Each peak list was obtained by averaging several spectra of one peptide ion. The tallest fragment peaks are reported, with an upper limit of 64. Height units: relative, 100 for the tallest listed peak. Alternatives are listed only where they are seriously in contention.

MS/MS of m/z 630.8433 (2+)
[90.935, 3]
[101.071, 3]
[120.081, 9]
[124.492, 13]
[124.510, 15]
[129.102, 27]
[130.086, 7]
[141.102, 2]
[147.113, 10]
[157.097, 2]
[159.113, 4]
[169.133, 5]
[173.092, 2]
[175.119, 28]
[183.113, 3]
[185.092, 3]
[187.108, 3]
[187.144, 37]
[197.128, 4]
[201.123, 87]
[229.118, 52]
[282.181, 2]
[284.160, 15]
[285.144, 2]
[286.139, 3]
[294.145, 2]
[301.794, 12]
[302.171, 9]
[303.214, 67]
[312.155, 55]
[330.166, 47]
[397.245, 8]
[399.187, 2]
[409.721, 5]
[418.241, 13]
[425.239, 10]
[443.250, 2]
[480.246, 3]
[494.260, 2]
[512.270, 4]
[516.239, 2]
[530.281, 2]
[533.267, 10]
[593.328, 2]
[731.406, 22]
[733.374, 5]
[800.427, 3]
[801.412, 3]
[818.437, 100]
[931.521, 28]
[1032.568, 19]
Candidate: DLTISVVDDKR (confidence 99%)
Modified residues: none; Elemental formula: C53H93N15O20; Bonds covered: 8 of 10
Annotation:
159.113: int. SV-CO
175.119: y1
187.108: int. SV
201.123: a2
229.118: b2
302.171: a3
303.214: y2
312.155: b3-H2O
330.166: b3
409.721: y7^2+
418.241: y3
425.239: b4-H2O
443.250: b4
512.270: b5-H2O
516.239: y4-NH3
530.281: b5
533.267: y4
731.406: y6
800.427: y7-H2O
801.412: y7-NH3
818.437: y7
931.521: y8
1032.568: y9

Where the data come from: Organism of origin: Escherichia coli. Acquired with HCD fragmentation.